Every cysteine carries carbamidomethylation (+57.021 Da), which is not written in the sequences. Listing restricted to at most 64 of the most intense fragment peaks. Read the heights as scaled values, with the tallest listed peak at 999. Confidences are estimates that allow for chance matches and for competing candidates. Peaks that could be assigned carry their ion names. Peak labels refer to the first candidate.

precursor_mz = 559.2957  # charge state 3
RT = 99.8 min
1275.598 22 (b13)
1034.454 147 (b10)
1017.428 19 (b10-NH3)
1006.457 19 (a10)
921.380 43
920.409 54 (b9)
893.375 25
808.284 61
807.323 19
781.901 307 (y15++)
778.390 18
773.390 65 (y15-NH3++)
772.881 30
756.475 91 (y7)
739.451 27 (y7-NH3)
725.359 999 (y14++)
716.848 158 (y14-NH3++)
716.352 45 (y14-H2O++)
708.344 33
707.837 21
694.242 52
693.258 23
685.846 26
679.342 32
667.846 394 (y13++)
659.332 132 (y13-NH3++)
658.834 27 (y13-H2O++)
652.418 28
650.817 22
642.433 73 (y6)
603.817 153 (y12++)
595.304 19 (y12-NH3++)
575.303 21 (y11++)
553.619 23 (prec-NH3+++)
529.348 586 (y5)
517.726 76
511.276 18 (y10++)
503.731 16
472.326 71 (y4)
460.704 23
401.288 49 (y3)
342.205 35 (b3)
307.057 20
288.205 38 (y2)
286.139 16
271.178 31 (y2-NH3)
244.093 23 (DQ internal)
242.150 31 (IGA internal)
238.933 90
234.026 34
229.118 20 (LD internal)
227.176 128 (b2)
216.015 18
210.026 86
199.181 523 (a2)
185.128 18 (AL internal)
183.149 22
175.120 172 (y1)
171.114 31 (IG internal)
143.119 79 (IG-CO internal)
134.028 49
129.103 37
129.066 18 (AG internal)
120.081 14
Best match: LLDQGQAGDNIGALIR and a sodium ion in place of a proton (+21.982 Da), position not fixed by the fragments (0.75); alternatively LLDQGQAGDNIGALLR + a sodium ion in place of a proton (+21.982 Da) (site open) (0.15)

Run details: Digestion of the proteins employed trypsin. For these measurements the instrument was Q Exactive.